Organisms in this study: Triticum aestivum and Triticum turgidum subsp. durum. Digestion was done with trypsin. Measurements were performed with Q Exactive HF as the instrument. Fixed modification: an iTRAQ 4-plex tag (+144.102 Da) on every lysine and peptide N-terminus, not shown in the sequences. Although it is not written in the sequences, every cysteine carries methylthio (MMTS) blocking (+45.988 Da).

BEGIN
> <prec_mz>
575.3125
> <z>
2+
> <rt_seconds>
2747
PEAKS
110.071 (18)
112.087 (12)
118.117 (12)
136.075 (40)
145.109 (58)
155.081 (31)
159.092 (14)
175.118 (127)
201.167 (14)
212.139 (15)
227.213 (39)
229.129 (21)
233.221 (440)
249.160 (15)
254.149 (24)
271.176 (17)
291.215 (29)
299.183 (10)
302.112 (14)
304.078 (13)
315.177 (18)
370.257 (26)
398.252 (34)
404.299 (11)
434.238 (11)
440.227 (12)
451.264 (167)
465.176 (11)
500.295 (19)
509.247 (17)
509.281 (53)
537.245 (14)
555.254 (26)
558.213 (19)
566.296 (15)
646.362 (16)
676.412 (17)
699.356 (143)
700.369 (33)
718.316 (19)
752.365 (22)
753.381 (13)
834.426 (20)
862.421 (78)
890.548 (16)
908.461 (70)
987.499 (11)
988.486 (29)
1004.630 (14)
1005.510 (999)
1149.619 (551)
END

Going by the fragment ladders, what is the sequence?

Since the precursor at m/z 575.3125 has charge 2+, its neutral mass is 1148.610 Da.

With water plus a proton (19.018) as the starting point, the y ladder from the C-terminus reads:
y1 175.118: +156.100 = R
y3 451.264: +276.146 = maybe L/I + Y; order not shown
y4 566.296: +115.032 = D
y5 752.365: +186.069 = W
y(n) 908.461: +156.096 = maybe R, or G + V; order not shown
MH+ minus the last y ion: 241.16 = P with the terminal +144.10

b series, reading in from the N-terminus, initial value a proton (1.007):
b2 299.183: +298.176 = maybe G + P, after taking off the terminal +144.10; order not shown
b3 398.252: +99.069 = V
b5 699.356: +301.104 = maybe D + W; order not shown
b6 862.421: +163.065 = Y
Last b -> MH+ - H2O (whole peptide): 269.19 = maybe L/I + R; order not shown

The complement of y 908.461 lies 57.02 from b 299.183: G
The complement of y 175.118 lies 113.09 from b 862.421: L/I

We match the spectrum to PGVWDYIR, calculated mass 1148.610 Da. Note that the steps do not separate L from I.

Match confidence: near certain, 99%
Explained peaks: precursor at 1149.62, y3 at 451.26, b5 at 699.36, y1 at 175.12, b6 at 862.42, y7 at 908.46, tag ion at 145.11, immonium Y at 136.08, b3 at 398.25, a3 at 370.26, y5 at 752.37, a6 at 834.43, y2-NH3 at 271.18, y4 at 566.30, immonium W at 159.09, immonium R-NH3 at 112.09, y3-NH3 at 434.24, int. WDY at 465.18, b2 at 299.18